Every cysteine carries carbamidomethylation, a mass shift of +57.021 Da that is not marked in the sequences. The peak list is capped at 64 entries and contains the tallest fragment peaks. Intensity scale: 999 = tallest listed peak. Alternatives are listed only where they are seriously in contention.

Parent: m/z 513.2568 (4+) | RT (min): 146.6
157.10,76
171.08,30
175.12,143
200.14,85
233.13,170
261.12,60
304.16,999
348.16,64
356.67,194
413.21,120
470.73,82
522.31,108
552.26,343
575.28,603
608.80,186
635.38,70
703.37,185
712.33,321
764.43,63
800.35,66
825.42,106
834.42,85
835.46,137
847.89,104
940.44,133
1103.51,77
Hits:
- GVAKPYSMLYDLHGVDER (prob. 0.99)
Mods: none
Elemental formula: C91H140N24O28S
Calculated mass: 2048.9990 Da
Error: -0.4 ppm
Explained intensity: 90%
Backbone bonds with an ion: 11 of 17
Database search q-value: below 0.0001
Source protein: NADH-quinone oxidoreductase subunit C/D (nuoC, Q88FH5)
Residues the ladder does not order: G1-V2, A3-K4, P5-S7, G14-D16
Peak labels:
157.10,76 b2
171.08,30 unassigned
175.12,143 y1
200.14,85 a3
233.13,170 PY-CO internal
261.12,60 PY internal
304.16,999 y2
348.16,64 y6-NH3^2
356.67,194 y6^2
413.21,120 y7^2
470.73,82 y8^2
522.31,108 unassigned
552.26,343 y9^2
575.28,603 y5
608.80,186 y10^2
635.38,70 unassigned
703.37,185 b7
712.33,321 y6
764.43,63 unassigned
800.35,66 unassigned
825.42,106 y7
834.42,85 b8
835.46,137 unassigned
847.89,104 y14^2
940.44,133 y8
1103.51,77 y9

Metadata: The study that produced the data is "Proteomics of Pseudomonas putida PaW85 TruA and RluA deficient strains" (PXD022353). Species sampled: Pseudomonas putida KT2440. Proteins were subjected to digestion with trypsin. Analysis was carried out on LTQ Orbitrap XL.